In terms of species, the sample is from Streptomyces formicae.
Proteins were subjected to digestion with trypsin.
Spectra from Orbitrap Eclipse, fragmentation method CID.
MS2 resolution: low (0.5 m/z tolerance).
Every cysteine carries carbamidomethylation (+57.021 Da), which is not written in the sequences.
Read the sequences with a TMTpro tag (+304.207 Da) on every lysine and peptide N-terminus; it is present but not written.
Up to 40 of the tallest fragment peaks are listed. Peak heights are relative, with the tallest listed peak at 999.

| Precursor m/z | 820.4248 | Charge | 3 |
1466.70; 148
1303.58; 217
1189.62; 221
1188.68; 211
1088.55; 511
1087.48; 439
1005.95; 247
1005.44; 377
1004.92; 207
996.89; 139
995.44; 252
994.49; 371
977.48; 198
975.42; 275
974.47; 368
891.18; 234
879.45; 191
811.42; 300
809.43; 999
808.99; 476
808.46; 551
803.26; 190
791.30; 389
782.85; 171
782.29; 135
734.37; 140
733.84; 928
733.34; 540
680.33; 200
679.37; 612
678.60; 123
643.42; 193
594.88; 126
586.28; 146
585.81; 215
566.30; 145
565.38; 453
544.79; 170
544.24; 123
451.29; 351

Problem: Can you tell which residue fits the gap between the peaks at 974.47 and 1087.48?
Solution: The gap comes to 113.01. The residue that fits is leucine or isoleucine (L/I), residue mass 113.08.

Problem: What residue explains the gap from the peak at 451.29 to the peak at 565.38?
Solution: Subtraction gives 114.09, which matches the residue mass of asparagine (N) (114.04).

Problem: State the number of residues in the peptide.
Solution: A total of 15 residues.

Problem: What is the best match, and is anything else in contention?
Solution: LTYEYLTNYDAENNK
Confidence: confident
Could also be: -

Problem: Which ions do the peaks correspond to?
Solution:
| m/z | ion |
|---|---|
| 451.29 | y1 |
| 565.38 | y2 |
| 679.37 | y3 |
| 808.46 | y4 |
| 879.45 | y5 |
| 994.49 | y6 |
| 811.42 | b4 |
| 974.47 | b5 |
| 1087.48 | b6 |
| 544.24 | b6++ |
| 1188.68 | b7 |
| 594.88 | b7++ |
| 733.84 | b9++ |
| 791.30 | b10++ |
| 891.18 | b12++ |
| 1005.44 | b14++ |
| 977.48 | y6-NH3 |
| 585.81 | b7-H2O++ |
| 566.30 | y2 isotope |
| 680.33 | y3 isotope |
| 975.42 | b5 isotope |
| 995.44 | y6 isotope |

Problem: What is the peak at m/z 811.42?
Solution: You are looking at b4 at m/z 811.42, which corresponds to the first 4 residues (LTYE), charge 1+.

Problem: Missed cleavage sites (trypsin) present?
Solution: Zero missed sites.

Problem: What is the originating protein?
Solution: Oligopeptide ABC transporter, periplasmic oligopeptide-binding protein OppA (KY5_5861c, A0A291QGP2), residues 91 to 105.

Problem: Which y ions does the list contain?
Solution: y1, y2, y3, y4, y5 and y6.